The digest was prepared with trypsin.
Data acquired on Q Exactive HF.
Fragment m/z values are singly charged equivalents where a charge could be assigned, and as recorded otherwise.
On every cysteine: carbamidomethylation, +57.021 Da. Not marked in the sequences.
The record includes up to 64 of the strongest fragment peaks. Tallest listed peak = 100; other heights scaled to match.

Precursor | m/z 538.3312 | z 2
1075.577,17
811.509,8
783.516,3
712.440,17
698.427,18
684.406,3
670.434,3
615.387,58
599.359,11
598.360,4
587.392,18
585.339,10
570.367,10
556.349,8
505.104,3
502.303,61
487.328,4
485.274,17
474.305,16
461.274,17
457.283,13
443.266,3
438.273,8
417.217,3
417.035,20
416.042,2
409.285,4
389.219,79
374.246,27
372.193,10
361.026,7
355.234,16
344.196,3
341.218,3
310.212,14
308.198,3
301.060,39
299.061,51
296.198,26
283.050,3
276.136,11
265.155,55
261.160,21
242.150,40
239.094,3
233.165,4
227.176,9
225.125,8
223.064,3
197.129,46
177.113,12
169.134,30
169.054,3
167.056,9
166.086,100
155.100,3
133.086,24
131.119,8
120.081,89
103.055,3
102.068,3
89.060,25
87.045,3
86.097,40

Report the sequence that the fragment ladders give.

The neutral mass of the precursor (m/z 538.3312, 2+) is 1074.648 Da.

Series: y; read from: C-terminus; start: water plus a proton (19.018):
y1 166.086: +147.068 = F
y2 265.155: +99.069 = V
y4 461.274: +196.119 = perhaps P + V (order unknown)
Subtracting the last y ion from MH+: 614.38 = an unassigned stretch

b series, reading in from the N-terminus, initial value a proton (1.007):
b2 242.150: +241.143 = perhaps L/I + Q (order unknown)
b3 389.219: +147.069 = F
b4 502.303: +113.084 = L/I
b5 615.387: +113.084 = L/I
b6 712.440: +97.053 = P
b7 811.509: +99.069 = V
From the final b ion to the full peptide (MH+, water subtracted): 246.14 = perhaps F + V (order unknown)

Reading, N- to C-terminus: <241.143>FLLPVVF (unresolved stretches are given as masses). Mass does not tell L from I, so L stands for either.

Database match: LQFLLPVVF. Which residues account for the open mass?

- LQ: calculated 241.143, observed 241.143
Its calculated mass is 1074.648 Da, and the precursor gives 1074.648.

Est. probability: 99%
Peak annotations:
- immonium L/I, 86.097
- immonium F, 120.081
- y1, 166.086
- internal PV-CO, 169.134
- internal PV, 197.129
- b2-NH3, 225.125
- internal LL, 227.176
- internal FL-CO, 233.165
- b2, 242.150
- internal FL, 261.160
- y2, 265.155
- internal QF, 276.136
- internal PVV, 296.198
- internal LPV, 310.212
- b3-NH3, 372.193
- internal FLL, 374.246
- b3, 389.219
- y4-H2O, 443.266
- y4, 461.274
- a4, 474.305
- b4-NH3, 485.274
- b4, 502.303
- a5, 587.392
- b5-NH3, 598.360
- b5, 615.387
- b6, 712.440
- a7, 783.516
- b7, 811.509